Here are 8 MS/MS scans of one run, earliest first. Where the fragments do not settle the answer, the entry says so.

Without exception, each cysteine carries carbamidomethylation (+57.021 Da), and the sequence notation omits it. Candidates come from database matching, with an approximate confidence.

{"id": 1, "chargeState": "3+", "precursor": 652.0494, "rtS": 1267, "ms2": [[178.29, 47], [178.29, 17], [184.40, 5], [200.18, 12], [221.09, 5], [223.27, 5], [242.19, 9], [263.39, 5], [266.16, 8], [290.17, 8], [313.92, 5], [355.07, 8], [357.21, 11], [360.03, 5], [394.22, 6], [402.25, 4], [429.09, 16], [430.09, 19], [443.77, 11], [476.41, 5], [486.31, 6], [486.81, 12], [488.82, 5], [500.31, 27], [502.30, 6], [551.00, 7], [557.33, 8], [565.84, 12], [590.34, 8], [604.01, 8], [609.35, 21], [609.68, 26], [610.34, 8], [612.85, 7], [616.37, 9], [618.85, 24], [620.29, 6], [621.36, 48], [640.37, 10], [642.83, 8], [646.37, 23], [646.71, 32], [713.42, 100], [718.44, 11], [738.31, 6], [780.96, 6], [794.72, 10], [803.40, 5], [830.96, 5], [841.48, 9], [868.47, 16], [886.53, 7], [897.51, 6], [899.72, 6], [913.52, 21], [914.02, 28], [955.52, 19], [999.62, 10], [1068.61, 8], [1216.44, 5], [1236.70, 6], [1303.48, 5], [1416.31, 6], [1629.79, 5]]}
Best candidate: KHQKPVPALNQPGGIVE[Methyl]K
P(correct): 0.80
Close rivals: KHQKPVPALNQPGGIVEK[Methyl] - 0.05
Organism: Escherichia coli
Labelled peaks (top candidate):
y2 +E[Methyl]K	290.17
y6	616.37
y7 +P	713.42
y7++	357.21
y8 +Q	841.48
y9 +N	955.52
y10 +L	1068.61
y12 +PA	1236.70
y12++	618.85
y15++ +KPV	780.96
y17++ +HQ	913.52
y17+++	609.35
b2 +KH	266.16
b3 +Q	394.22
b6 +KPV	718.44
b8 +PA	886.53
b8++	443.77
b9 +L	999.62
b9++	500.31
b10++ +N	557.33
b11++ +Q	621.36
y12-NH3++	610.34
b11-NH3++	612.85
prec-NH3+++	646.37
y17+++ M+1	609.68
prec-NH3+++ M+1	646.71
y17++ M+1	914.02

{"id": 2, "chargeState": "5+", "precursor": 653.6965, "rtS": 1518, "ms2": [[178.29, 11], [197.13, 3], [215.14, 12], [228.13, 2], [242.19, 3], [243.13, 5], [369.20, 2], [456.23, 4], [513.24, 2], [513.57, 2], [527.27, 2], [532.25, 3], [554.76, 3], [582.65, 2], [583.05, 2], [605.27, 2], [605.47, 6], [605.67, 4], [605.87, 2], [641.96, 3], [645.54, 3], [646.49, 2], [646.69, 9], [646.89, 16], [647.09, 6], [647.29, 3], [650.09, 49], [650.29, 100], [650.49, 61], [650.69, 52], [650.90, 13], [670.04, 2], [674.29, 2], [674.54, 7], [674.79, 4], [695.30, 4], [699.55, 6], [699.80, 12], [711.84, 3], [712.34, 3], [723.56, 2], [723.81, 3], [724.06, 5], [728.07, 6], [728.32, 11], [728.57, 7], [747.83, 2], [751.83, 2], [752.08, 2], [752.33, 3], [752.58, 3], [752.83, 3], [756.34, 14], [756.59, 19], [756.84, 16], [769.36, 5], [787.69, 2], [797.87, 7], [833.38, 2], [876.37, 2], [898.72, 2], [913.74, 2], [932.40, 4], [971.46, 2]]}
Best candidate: EILNTDSMHYHGSNAGN[Deamidated]GGTVHSDEIASHGR
P(correct): 0.95
Monoisotopic mass: 3263.4286 Da; Precursor error: +5.4 ppm; Organism: Escherichia coli
Labelled peaks:
y3 +HGR	369.20
y4 +S	456.23
y5 +A	527.27
y9	971.46
y10++ +H	554.76
y14++	711.84
y15++ +N[Deamidated]	769.36
y15+++	513.24
y16++ +G	797.87
y16+++	532.25
y17++ +A	833.38
y20+++ +GSN	641.96
y23+++ +HYH	787.69
y26+++ +DSM	898.72
y27+++ +T	932.40
y28^5 +N	582.65
y29^5 +L	605.27
b2 +EI	243.13
b12++	699.80
a2	215.14
prec-H2O^5	650.09
prec-NH3^5	650.29
internal-LN	228.13
y15+++ M+1	513.57
y29^5 M+1	605.47
y29^5 M+2	605.67
y29^5 M+3	605.87
prec-NH3^5 M+1	650.49
prec-NH3^5 M+2	650.69
prec-NH3^5 M+3	650.90
y14++ M+1	712.34

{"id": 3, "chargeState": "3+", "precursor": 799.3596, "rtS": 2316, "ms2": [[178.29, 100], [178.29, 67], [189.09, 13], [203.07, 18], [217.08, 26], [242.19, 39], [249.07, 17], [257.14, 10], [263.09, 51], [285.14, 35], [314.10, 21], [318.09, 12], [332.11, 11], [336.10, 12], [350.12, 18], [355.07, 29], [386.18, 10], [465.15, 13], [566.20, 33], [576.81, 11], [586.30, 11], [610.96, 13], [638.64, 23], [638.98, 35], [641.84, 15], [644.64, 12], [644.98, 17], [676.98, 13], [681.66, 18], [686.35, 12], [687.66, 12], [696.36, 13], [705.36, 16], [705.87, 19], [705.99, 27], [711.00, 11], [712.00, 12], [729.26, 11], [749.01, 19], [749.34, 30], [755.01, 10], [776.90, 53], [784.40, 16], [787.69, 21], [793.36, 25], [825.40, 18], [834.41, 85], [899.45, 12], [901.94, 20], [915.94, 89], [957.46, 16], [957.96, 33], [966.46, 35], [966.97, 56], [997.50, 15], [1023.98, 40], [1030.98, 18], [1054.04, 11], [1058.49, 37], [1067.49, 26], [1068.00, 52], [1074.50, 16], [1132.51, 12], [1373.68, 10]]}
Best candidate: not identified

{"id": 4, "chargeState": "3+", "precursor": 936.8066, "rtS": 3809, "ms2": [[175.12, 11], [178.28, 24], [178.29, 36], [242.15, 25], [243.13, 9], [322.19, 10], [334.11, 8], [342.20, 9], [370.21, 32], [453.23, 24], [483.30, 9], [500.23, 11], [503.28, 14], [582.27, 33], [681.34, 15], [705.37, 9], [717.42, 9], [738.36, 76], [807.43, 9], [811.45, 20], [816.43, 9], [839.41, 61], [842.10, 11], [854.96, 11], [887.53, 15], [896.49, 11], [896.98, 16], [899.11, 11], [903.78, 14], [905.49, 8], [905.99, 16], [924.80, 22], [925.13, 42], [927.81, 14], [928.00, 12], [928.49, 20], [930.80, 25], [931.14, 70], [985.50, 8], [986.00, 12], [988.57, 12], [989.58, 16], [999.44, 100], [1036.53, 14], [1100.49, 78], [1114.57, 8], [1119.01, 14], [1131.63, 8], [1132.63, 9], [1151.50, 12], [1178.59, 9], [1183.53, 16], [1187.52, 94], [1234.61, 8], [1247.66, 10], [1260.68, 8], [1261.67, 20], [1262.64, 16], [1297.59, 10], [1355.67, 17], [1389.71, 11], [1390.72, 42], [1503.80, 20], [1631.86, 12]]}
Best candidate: VGEE[Dehydrated]VEIVGIKETQKSTCTGVEMFR
P(correct): 0.05
Close rivals: VGE[Dehydrated]EVEIVGIKETQKSTCTGVEMFR - 0.05; VGEEVE[Dehydrated]IVGIKETQKSTCTGVEMFR - 0.05; VGEEVEIVGIKE[Dehydrated]TQKSTCTGVEMFR - 0.05
Labelled peaks (top candidate):
y1 +R	175.12
y2 +F	322.19
y3 +M	453.23
y4 +E	582.27
y5 +V	681.34
y7 +TG	839.41
y8 +C	999.44
y8++	500.23
y9 +T	1100.49
y10 +S	1187.52
y24+++	903.78
b7	738.36
b15++	811.45
b16++ +S	854.96
b17++ +T	905.49
b18++ +C	985.50
b22++	1178.59
b12-NH3	1247.66
b17-H2O++	896.49
prec-H2O+++	930.80
prec-NH3+++	931.14
internal-EI	243.13
internal-VEI	342.20
b17-H2O++ M+1	896.98
b17++ M+1	905.99
b18++ M+1	986.00

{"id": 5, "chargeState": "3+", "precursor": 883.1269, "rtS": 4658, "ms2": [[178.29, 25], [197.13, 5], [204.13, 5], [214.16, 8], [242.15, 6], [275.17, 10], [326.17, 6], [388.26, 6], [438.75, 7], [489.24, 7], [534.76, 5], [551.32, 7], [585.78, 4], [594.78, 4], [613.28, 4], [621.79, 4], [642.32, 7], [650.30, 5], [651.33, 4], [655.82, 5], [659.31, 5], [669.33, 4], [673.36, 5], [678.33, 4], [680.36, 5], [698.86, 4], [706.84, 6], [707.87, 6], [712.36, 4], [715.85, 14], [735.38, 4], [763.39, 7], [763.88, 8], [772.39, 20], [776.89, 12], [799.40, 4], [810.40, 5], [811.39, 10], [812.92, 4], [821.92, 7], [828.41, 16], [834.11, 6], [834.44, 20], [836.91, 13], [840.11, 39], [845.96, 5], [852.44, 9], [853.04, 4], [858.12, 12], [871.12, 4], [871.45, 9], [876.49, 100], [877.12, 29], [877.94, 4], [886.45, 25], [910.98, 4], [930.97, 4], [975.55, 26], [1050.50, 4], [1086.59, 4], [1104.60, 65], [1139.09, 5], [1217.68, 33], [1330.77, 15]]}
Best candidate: SGLMVGLGETNEEIIEVM[Oxidation]R[Methyl]DLRR
P(correct): 0.15
Close rivals: SGLMVGLGETNEEIIEVM[Oxidation]RDLR[Methyl]R - 0.15; SGLMVGLGETNEEIIEVM[Oxidation]RD[Methyl]LRR - 0.10
Labelled peaks (top candidate):
y6	876.49
y6++	438.75
y7 +V	975.55
y8 +E	1104.60
y9 +I	1217.68
y10 +I	1330.77
y8-H2O	1086.59
prec-H2O+++	877.12
internal-IEVM[Oxidation]	489.24

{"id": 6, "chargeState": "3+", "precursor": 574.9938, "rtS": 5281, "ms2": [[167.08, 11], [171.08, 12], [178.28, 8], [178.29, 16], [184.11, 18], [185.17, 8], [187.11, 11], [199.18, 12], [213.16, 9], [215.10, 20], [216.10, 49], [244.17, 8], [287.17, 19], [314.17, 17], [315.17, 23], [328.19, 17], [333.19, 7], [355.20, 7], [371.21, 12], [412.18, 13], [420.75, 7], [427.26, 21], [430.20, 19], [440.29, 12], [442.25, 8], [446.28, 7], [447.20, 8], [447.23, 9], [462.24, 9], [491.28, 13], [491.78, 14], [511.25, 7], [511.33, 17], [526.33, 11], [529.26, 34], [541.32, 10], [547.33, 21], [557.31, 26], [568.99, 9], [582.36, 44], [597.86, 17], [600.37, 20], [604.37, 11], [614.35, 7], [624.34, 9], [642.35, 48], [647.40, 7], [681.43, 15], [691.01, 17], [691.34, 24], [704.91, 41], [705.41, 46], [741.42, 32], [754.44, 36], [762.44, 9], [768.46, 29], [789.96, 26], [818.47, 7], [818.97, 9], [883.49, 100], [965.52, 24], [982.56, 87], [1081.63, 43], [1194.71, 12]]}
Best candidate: SGAVDVIVVDSVAALT[Dehydrated]PK
P(correct): 0.85
Monoisotopic mass: 1721.9564 Da; Precursor error: +1.9 ppm; Organism: Escherichia coli
Labelled peaks:
y2 +PK	244.17
y4 +LT[Dehydrated]	440.29
y5 +A	511.33
y6 +A	582.36
y7 +V	681.43
y8 +S	768.46
y9 +D	883.49
y9++	442.25
y10 +V	982.56
y10++	491.78
y11 +V	1081.63
y11++	541.32
y12 +I	1194.71
y12++	597.86
y13++ +V	647.40
y14++ +D	704.91
y15++ +V	754.44
y16++ +A	789.96
y17++ +G	818.47
b3 +SGA	216.10
b4 +V	315.17
b5 +D	430.20
b6 +V	529.26
b7 +I	642.35
b8 +V	741.42
b5-H2O	412.18
b6-H2O	511.25
b7-H2O	624.34
a4	287.17
a7	614.35
prec-H2O+++	568.99
internal-VI-CO	185.17
internal-SV	187.11
internal-VI	213.16
internal-VD	215.10
internal-VDV	314.17
internal-DVI	328.19
internal-VDVI	427.26
y14++ M+1	705.41
y17++ M+1	818.97

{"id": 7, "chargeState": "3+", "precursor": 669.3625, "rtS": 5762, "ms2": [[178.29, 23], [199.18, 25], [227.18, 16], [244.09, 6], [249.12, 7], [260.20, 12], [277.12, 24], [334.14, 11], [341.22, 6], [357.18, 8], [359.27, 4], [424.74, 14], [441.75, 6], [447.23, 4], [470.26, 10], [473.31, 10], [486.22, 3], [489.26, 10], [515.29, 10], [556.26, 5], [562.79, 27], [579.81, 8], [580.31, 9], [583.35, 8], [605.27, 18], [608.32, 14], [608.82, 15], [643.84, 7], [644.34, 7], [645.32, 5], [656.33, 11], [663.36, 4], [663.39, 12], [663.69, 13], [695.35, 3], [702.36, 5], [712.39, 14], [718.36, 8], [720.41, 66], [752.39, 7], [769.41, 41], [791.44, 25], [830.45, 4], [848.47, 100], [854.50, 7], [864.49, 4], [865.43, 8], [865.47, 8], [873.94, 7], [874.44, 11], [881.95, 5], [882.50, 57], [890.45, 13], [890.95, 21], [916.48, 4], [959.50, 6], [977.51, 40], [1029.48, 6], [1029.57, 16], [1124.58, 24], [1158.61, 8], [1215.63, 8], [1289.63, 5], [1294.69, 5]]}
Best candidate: IINELEGIFEGAGW[Trp->Kynurenin]NVIK
P(correct): 0.90
Monoisotopic mass: 2005.0520 Da; Precursor error: +6.8 ppm; Organism: Escherichia coli
Labelled peaks:
y2 +IK	260.20
y3 +V	359.27
y4 +N	473.31
y5 +W[Trp->Kynurenin]	663.39
y6 +G	720.41
y7 +A	791.44
y8 +G	848.47
y8++	424.74
y9 +E	977.51
y9++	489.26
y10 +F	1124.58
y10++	562.79
y12 +GI	1294.69
y16++	890.45
b2 +II	227.18
b3 +N	341.22
b4 +E	470.26
b5 +L	583.35
b6 +E	712.39
b7 +G	769.41
b8 +I	882.50
b9 +F	1029.57
b10 +E	1158.61
b11 +G	1215.63
y9-H2O	959.50
b7-NH3	752.39
b8-H2O	864.49
b8-NH3	865.47
a2	199.18
a8	854.50
prec-H2O+++	663.36
prec-NH3+++	663.69
internal-NE	244.09
internal-FE-CO	249.12
internal-FE	277.12
internal-FEG	334.14
internal-INE	357.18
internal-EGIF	447.23
internal-NELE	486.22
y16++ M+1	890.95

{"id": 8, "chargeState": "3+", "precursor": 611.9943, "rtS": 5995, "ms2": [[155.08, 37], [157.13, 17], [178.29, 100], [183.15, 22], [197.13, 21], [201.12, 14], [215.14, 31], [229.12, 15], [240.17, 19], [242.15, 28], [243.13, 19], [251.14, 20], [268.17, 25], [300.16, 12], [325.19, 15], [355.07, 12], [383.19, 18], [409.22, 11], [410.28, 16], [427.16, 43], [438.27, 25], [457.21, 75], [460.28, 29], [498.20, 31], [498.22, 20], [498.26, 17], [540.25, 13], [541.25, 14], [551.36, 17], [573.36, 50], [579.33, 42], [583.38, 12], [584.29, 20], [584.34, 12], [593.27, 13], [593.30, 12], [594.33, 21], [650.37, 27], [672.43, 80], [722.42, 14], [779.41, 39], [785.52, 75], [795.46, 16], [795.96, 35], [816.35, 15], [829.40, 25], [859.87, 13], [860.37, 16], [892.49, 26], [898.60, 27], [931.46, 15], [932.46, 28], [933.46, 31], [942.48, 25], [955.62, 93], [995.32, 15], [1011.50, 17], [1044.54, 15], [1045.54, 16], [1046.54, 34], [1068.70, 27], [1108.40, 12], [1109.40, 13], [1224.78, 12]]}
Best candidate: unknown

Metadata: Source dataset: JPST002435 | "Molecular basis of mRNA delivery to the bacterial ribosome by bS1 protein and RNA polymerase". The biological source of the sample is Escherichia coli. Conditions of this sample: fraction: peptide SEC fraction 8. The protease here was trypsin. Spectra were recorded on Orbitrap Fusion Lumos using HCD fragmentation.